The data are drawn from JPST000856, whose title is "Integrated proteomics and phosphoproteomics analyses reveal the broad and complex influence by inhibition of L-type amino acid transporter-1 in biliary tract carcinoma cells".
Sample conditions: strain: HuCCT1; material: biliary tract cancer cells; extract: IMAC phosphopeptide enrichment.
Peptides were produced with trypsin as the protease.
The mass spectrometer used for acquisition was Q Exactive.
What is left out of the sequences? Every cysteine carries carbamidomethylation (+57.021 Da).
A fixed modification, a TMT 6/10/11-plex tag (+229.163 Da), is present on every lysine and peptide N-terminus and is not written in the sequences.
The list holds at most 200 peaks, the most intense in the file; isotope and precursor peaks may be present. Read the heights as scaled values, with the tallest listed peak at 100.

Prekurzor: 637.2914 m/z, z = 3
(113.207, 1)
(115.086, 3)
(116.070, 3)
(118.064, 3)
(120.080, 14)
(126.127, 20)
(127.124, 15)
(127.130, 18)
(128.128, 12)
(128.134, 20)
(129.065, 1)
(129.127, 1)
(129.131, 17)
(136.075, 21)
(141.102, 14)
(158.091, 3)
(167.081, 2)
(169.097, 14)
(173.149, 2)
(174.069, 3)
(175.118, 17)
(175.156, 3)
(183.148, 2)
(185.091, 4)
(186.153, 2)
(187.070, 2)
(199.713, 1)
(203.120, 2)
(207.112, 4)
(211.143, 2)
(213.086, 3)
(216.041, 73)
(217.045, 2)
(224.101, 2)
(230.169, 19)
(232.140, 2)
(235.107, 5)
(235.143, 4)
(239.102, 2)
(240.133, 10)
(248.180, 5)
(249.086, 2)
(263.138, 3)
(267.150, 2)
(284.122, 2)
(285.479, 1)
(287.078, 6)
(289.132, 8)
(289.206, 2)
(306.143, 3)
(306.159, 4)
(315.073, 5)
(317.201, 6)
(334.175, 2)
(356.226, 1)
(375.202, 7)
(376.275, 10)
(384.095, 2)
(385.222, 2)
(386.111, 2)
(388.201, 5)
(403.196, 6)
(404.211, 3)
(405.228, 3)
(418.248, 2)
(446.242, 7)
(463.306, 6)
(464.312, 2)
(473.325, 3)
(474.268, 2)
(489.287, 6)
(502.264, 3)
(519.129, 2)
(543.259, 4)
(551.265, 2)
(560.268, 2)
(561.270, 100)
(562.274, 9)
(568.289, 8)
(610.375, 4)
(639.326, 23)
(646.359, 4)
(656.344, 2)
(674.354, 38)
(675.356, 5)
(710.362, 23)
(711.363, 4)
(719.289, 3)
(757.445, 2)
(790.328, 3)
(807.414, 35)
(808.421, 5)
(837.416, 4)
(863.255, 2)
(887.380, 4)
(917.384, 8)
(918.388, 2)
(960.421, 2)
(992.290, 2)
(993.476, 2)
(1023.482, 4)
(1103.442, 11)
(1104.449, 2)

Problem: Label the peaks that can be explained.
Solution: 175.118 = y1+, 306.159 = y2+, 405.228 = y3+, 203.120 = y3++, 568.289 = y4+, 639.326 = y5+, 710.362 = y6+, 807.414 = y7+, 404.211 = y7++, 993.476 = y9+, 317.201 = b1+, 446.242 = b2+, 561.270 = b3+, 674.354 = b4+, 917.384 = b5+, 1103.442 = b7+, 158.091 = y1-NH3+, 289.132 = y2-NH3+, 388.201 = y3-NH3+, 551.265 = y4-NH3+, 543.259 = b3-H2O+, 656.344 = b4-H2O+, 289.206 = a1+, 418.248 = a2+, 646.359 = a4+, 141.102 = int PA-CO, 169.097 = int PA, 185.091 = int DP-CO, 187.070 = int AD, 207.112 = int AY-CO, 213.086 = int DP, 235.107 = int AY, 235.143 = int YV-CO, 240.133 = int PAA, 263.138 = int YV, 284.122 = int ADP, 287.078 = int Y[Phospho]A-CO, 306.143 = int AAY, 315.073 = int Y[Phospho]A, 334.175 = int AYV, 403.196 = int PAAY, 502.264 = int PAAYV, 136.075 = immonium Y, 216.041 = immonium Y(ph), 230.169 = intact tag, 126.127 = tag reporter, 127.124 = tag reporter, 127.130 = tag reporter, 128.128 = tag reporter, 128.134 = tag reporter, 129.127 = tag reporter, 129.131 = tag reporter, 217.045 = immonium Y(ph) M+1, 562.274 = b3+ M+1, 675.356 = b4+ M+1, 711.363 = y6+ M+1, 808.421 = y7+ M+1, 918.388 = b5+ M+1, 1104.449 = b7+ M+1

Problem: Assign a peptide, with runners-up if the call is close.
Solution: {"SEDIY[Phospho]ADPAAYVMR": "very strong, 99%"}

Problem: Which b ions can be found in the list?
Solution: b1, b2, b3, b4, b5 and b7.